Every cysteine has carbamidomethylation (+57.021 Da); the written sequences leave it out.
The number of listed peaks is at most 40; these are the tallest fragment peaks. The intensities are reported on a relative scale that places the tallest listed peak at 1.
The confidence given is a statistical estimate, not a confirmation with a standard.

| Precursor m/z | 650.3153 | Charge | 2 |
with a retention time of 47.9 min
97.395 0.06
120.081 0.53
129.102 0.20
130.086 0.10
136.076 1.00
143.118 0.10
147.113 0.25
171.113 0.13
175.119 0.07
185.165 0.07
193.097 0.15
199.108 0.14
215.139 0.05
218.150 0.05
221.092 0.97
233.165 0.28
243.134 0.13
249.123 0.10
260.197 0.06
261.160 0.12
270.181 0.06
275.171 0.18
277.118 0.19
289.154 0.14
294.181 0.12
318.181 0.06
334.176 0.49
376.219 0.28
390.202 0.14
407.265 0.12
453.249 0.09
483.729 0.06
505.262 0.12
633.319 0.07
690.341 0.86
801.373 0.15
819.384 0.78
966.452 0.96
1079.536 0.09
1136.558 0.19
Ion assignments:
120.08,imm. F
129.10,y1-H2O
130.09,y1-NH3
136.08,imm. Y
143.12,internal GL-CO
147.11,y1
171.11,internal GL
193.10,a2
218.15,y2
221.09,b2
233.17,internal LF-CO
249.12,internal FE-CO
261.16,internal LF
275.17,y3
277.12,internal FE
318.18,internal GLF
334.18,b3
376.22,y4
390.20,internal LFE
483.73,y9(2+)
505.26,y5
633.32,y6
690.34,y7
801.37,y8-H2O
819.38,y8
966.45,y9
1079.54,y10
1136.56,y11
Interpretation: YGLFEGQETGAK
ID confidence: very high
Close rivals: nothing close
PTMs: none
Explained intensity: 88%
Bonds covered: 11 of 11
Protein match: Glycine--tRNA ligase (PLOB_00013462, A0ABN8R6M3)
Position in protein: 734-745
Measured neutral mass: 1298.616 Da
Residues whose order the peaks leave open: none

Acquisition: The sample is from Porites lobata. Reciprocal transplant experiment with lobe coral colonies from a polluted nearshore site and a less polluted offshore site, testing whether the populations are locally adapted. Fragments of three colonies per population were back- or cross-transplanted for 30 days (4 origin-by-site treatments) and the coral host proteome was compared. Recorded for this sample: material: coral fragment; extract: host S9 post-mitochondrial protein fraction, tryptic digest. The digestion used trypsin. Instrument: Q Exactive, HCD.